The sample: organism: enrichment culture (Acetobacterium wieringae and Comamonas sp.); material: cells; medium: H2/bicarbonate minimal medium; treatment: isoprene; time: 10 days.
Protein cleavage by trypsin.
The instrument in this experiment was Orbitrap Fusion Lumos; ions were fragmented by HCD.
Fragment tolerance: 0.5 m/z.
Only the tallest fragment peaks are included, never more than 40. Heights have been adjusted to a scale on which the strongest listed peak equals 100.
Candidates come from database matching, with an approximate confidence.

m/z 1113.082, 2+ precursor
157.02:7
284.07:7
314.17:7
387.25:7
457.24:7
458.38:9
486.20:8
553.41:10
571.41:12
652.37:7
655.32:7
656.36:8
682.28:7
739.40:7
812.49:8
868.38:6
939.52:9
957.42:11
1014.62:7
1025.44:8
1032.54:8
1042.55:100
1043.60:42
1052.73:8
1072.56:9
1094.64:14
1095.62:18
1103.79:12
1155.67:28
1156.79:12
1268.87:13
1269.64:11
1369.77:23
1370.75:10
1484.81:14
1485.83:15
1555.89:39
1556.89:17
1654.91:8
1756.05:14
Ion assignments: {"y8": 1042.55, "y9 +L": 1155.67, "y10 +L": 1268.87, "y11 +T": 1369.77, "y12 +D": 1484.81, "y13 +A": 1555.89, "y14 +V": 1654.91, "y15 +T": 1756.05, "b3 +LAV": 284.07, "b6 +GET": 571.41, "b10": 957.42, "y3-18": 457.24, "y3-17": 458.38, "y8-17": 1025.44, "b6-18": 553.41, "b7-18": 652.37, "b10-18": 939.52, "b11-18": 1052.73, "y8 M+1": 1043.60, "y9 M+1": 1156.79, "y11 M+1": 1370.75, "y12 M+1": 1485.83, "y13 M+1": 1556.89}
Ranking:
  LAVGETVADTLLPVQNEYHR, probability 90%
Molecular formula: C98H157N27O32
Monoisotopic mass: 2224.1488 Da
Share of listed intensity explained: 74%
Cleavages seen: 9 of 19
Measured neutral mass: 2224.149 Da